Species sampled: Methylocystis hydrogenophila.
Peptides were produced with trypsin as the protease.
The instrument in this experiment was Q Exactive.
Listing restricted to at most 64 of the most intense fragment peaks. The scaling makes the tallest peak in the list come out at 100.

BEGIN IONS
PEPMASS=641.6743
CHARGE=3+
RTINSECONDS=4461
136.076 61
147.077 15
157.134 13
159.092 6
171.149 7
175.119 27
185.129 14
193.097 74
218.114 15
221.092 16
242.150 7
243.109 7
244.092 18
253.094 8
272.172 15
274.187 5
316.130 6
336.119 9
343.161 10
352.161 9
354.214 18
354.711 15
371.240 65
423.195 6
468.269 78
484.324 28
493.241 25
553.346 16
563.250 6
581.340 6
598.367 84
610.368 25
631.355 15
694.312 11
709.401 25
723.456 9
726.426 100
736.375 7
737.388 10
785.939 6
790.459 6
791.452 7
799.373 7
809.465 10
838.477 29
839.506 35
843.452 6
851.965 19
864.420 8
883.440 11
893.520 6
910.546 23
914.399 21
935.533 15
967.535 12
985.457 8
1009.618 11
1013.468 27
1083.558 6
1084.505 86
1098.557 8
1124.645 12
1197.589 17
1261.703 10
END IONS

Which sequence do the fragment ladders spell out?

Charge 3+ and m/z 641.6743 put the neutral mass of the precursor at 1922.001 Da.

Reading from the C-terminal end, the y series starts at water plus a proton (19.018):
y1 175.119: +156.101 = R
y2 274.187: +99.068 = V
y3 371.240: +97.053 = P
y4 484.324: +113.084 = L/I
y5 598.367: +114.043 = N
y6 726.426: +128.059 = Q
y7 839.506: +113.080 = L/I
y8 910.546: +71.040 = A
y9 1009.618: +99.072 = V
y10 1124.645: +115.027 = D
y11 1261.703: +137.058 = H
Remaining mass between the last y ion and MH+: 661.31 = a stretch of undetermined residues

The b series is read from the N-terminus and starts from a proton (1.007):
b2 221.092: +220.085 = a gap, perhaps G + Y
b3 336.119: +115.027 = D
b5 563.250: +227.131 = a gap, perhaps A + R, or L/I + N, or Q + V
b7 799.373: +236.123 = a gap, perhaps H + V
b8 914.399: +115.026 = D
b9 1013.468: +99.069 = V
b10 1084.505: +71.037 = A
b11 1197.589: +113.084 = L/I

Across the two ladders, b 563.250 to the complement of y 1261.703: 99.06 = V

From these steps alone: [220.085 Da]D[227.131 Da]VHDVALQNLPVR. L = Leu or Ile.

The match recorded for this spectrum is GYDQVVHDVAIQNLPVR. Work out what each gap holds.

GY accounts for the 220.085 gap (calc. 220.085).
QV accounts for the 227.131 gap (calc. 227.127).
Total: 1922.001 Da calculated, 1922.001 Da from the precursor.

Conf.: very strong
Fragment matches: 175.119 y1 | 274.187 y2 | 371.240 y3 | 484.324 y4 | 598.367 y5 | 726.426 y6 | 839.506 y7 | 910.546 y8 | 1009.618 y9 | 1124.645 y10 | 1261.703 y11 | 631.355 y11^2 | 851.965 y15^2 | 221.092 b2 | 336.119 b3 | 563.250 b5 | 799.373 b7 | 914.399 b8 | 1013.468 b9 | 1084.505 b10 | 1197.589 b11 | 354.214 y3-NH3 | 581.340 y5-NH3 | 709.401 y6-NH3 | 893.520 y8-NH3 | 785.939 y14-NH3^2 | 843.452 y15-NH3^2 | 193.097 a2 | 157.134 AI-CO internal | 185.129 AI internal | 242.150 IQ internal | 243.109 QN internal | 244.092 DQ internal | 253.094 HD internal | 343.161 DQV internal | 352.161 VHD internal | 136.076 imm(Y)